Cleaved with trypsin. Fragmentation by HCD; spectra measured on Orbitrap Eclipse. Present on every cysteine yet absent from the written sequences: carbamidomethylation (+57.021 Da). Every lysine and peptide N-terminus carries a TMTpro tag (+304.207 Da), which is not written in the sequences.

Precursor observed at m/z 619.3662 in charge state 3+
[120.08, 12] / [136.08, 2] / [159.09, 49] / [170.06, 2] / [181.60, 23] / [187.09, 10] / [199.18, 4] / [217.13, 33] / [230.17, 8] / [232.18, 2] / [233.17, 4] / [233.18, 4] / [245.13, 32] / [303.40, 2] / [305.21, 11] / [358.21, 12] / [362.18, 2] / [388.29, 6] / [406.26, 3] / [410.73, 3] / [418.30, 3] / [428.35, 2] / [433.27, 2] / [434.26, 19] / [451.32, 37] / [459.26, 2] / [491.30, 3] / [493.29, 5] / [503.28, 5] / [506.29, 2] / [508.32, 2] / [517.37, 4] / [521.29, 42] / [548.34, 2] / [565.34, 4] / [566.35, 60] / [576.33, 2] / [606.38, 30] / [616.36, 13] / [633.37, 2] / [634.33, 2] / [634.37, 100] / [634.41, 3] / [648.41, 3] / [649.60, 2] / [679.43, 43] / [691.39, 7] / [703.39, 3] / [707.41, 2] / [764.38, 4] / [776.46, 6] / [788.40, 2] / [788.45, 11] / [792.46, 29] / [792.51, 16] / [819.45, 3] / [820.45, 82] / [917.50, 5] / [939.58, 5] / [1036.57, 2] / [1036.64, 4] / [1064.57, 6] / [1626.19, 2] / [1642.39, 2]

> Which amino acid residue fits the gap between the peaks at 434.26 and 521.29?
The gap equals 87.03 and corresponds to serine (S), which has a residue mass of 87.03.

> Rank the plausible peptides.
1. ESLWPFLIDK (0.99)

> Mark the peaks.
120.08 immonium F | 159.09 immonium W | 217.13 internal PF-CO | 245.13 internal PF | 305.21 tag ion | 358.21 internal PFL | 406.26 a1 | 434.26 b1 | 451.32 y1 | 493.29 a2 | 503.28 b2-H2O | 521.29 b2 | 548.34 y2-H2O | 566.35 y2 | 606.38 a3 | 616.36 b3-H2O | 634.37 b3 | 679.43 y3 | 792.46 a4 | 792.51 y4 | 820.45 b4 | 917.50 b5 | 939.58 y5 | 1036.64 y6 | 1064.57 b6

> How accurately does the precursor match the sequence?
m/z (calc) = 619.3653; error = +1.5 ppm.

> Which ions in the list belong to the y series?
y1, y2, y3, y4, y5 and y6.